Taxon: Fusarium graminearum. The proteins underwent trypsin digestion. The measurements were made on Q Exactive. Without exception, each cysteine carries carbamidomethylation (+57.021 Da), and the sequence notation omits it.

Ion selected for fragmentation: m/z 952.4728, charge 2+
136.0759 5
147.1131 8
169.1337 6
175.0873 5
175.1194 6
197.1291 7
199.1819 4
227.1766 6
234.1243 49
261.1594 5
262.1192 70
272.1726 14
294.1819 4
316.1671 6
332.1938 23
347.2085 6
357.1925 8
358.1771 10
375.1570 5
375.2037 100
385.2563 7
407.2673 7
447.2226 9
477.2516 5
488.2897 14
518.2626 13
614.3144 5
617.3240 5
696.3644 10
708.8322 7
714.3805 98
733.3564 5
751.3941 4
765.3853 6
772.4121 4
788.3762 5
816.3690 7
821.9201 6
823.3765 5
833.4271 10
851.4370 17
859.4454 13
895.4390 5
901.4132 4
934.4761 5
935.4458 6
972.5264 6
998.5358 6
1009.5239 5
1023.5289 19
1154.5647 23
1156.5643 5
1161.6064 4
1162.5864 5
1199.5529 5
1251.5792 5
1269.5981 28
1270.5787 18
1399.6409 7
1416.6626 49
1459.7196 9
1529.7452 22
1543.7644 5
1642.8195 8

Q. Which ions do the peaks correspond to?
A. 147.1131 y1 +K, 332.1938 y4 +GGA, 447.2226 y5 +D, 518.2626 y6 +A, 617.3240 y7 +V, 714.3805 y8 +P, 851.4370 y9 +H, 1023.5289 y11 +AT, 1154.5647 y12 +M, 1269.5981 y13 +D, 1416.6626 y14 +F, 708.8322 y14^2, 1529.7452 y15 +L, 765.3853 y15^2, 1642.8195 y16 +L, 821.9201 y16^2, 895.4390 y17^2 +F, 262.1192 b2 +NF, 375.2037 b3 +L, 488.2897 b4 +L, 696.3644 y8-H2O, 833.4271 y9-H2O, 934.4761 y10-H2O, 1251.5792 y13-H2O, 1399.6409 y14-NH3, 357.1925 b3-H2O, 358.1771 b3-NH3, 733.3564 b6-NH3, 935.4458 b8-NH3, 1270.5787 b11-NH3, 234.1243 a2, 347.2085 a3, 169.1337 int PV-CO, 197.1291 int PV, 199.1819 int LL-CO, 227.1766 int LL, 261.1594 int FL

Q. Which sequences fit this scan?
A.
  NFLLFDMATHPVADGGAK - secure, 99%

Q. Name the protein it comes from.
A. Vacuolar protein sorting-associated protein 74 (FUG_LOCUS356339, A0A4U9FDY5, Gibberella zeae), residues 259 to 276.

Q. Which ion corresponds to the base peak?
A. The peak at m/z 375.2037 is the ion b3, which here means the first 3 residues (NFL), charge 1+.

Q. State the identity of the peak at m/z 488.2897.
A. It is b4 at m/z 488.2897: the first 4 residues (NFLL), charge 1+.